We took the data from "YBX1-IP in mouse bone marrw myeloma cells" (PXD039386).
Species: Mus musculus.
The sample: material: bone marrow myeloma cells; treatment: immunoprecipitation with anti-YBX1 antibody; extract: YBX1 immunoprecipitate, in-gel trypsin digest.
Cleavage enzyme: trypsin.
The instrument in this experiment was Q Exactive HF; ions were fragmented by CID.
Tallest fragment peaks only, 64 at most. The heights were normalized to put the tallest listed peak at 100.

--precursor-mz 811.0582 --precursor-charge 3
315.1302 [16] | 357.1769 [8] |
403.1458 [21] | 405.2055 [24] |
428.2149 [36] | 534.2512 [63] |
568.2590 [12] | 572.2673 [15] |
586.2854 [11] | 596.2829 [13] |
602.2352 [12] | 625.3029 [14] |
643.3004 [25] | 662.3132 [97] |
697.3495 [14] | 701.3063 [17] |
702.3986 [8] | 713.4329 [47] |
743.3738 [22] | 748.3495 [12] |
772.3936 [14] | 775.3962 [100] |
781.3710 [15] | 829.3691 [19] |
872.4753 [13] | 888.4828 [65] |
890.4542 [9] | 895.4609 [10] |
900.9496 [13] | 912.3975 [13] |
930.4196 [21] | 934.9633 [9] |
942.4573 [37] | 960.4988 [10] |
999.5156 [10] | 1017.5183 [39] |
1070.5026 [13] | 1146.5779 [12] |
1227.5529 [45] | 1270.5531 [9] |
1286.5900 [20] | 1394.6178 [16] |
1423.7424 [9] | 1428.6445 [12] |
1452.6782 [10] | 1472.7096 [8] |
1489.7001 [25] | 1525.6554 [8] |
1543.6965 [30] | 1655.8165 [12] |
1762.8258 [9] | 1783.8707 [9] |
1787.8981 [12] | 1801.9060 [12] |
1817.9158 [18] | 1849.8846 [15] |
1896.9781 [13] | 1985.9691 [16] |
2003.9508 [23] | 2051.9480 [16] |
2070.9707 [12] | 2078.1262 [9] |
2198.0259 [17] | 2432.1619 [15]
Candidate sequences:
#1 DAAGLE(+57.02)SQLQDTQELLQEETR (confidence 0.85)
Modified residues: carbamidomethylation on E6
Chemical formula: C99H163N29O42
Explained intensity: 54%
Bond coverage: 14 of 20
Protein match: Myosin-10 (Myh10, Q61879)
Residues: 1309-1329
Protein's organism: Mus musculus
Precursor neutral mass: 2430.153 Da
Assignments: {"b4": 315.1302, "GLE(+57.02) internal": 357.1769, "y3": 405.2055, "b5": 428.2149, "y4": 534.2512, "y5": 662.3132, "b7": 701.3063, "y6": 775.3962, "b8": 829.3691, "y7": 888.4828, "y15-NH3++": 900.9496, "b9": 942.4573, "y8-H2O": 999.5156, "y8": 1017.5183, "b10": 1070.5026, "b12": 1286.5900, "y12-NH3": 1472.7096, "y12": 1489.7001, "b14-H2O": 1525.6554, "b14": 1543.6965, "y15": 1817.9158, "y16-H2O": 1985.9691, "y16": 2003.9508}